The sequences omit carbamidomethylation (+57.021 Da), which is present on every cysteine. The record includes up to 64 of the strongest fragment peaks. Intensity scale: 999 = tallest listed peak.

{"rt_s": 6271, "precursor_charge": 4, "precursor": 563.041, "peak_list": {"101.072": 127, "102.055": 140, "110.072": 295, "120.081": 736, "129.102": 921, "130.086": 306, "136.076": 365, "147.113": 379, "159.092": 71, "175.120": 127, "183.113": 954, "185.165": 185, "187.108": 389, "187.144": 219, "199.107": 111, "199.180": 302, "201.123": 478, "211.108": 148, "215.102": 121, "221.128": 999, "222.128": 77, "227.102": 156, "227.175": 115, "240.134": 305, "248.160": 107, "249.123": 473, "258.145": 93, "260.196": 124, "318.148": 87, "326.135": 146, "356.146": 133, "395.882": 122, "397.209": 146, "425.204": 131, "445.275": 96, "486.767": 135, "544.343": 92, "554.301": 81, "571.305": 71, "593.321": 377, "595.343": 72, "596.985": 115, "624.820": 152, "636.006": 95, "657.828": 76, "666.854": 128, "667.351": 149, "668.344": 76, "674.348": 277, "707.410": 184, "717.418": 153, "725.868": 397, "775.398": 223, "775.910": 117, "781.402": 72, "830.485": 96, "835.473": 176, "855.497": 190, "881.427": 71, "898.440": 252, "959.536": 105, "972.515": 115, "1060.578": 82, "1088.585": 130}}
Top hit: EVDVEKVTTFEHQYVNAIK [very high, 99%]
Elemental formula: C101H157N25O33 | Calculated mass: 2248.1376 Da | Share of listed intensity explained: 45% | Cleavages seen: 12 of 18 | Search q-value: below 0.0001 | Protein: Guanine nucleotide-binding protein subunit alpha-11 (Gna11, P21278) | Residues: 115-133 | Measured neutral mass: 2248.135 Da | Residues whose order the peaks leave open: E1-V2, V4-K6, F10-E11, N16-A17
Peak labels: immonium Q 101.072 | a1 102.055 | immonium H 110.072 | immonium F 120.081 | y1-18 129.102 | y1-17 130.086 | immonium Y 136.076 | y1 147.113 | a2 201.123 | b2-18 211.108 | y2 260.196 | b3-18 326.135 | b4-18 425.204 | y4 445.275 | y8^2 486.767 | y5 544.343 | y10^2 624.820 | y16^3 636.006 | y17^3 674.348 | y6 707.410 | y12^2 725.868 | y13^2 775.398 | b7-18 781.402 | y7 835.473 | y8 972.515

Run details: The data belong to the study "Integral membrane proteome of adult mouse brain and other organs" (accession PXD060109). Taxon: Mus musculus. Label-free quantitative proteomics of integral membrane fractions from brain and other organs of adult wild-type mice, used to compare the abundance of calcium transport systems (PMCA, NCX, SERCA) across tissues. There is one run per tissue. Sample details: genotype: wild type; material: bladder; extract: integral membrane fraction (carbonate-extracted); time: adult. Proteolysis: trypsin.